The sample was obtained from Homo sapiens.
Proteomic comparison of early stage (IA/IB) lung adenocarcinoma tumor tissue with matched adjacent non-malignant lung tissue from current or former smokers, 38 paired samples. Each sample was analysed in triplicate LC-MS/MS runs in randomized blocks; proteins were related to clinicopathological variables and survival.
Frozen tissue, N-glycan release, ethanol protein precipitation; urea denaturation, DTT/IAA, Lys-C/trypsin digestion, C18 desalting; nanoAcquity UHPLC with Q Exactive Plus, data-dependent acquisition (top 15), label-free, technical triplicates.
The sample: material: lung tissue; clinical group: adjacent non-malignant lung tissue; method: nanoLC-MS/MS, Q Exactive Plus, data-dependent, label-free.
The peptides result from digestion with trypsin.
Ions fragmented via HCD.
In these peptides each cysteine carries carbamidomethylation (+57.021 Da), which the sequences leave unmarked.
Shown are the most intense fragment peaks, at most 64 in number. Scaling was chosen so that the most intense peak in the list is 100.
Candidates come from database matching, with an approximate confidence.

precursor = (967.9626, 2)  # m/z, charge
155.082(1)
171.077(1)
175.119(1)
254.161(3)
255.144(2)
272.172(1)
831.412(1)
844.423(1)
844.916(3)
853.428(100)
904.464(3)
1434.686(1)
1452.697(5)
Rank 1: GGDPRPTFSCSFSPGLPR
P(correct): 60%
Other candidates: none of these - 40%
Measured neutral mass: 1933.911 Da
Assignments:
155.082(1) (int. PG)
171.077(1) (unassigned)
175.119(1) (y1)
254.161(3) (y2-H2O)
255.144(2) (y2-NH3)
272.172(1) (y2)
831.412(1) (unassigned)
844.423(1) (y15-H2O++)
844.916(3) (y15-NH3++)
853.428(100) (y15++)
904.464(3) (unassigned)
1434.686(1) (y13-H2O)
1452.697(5) (y13)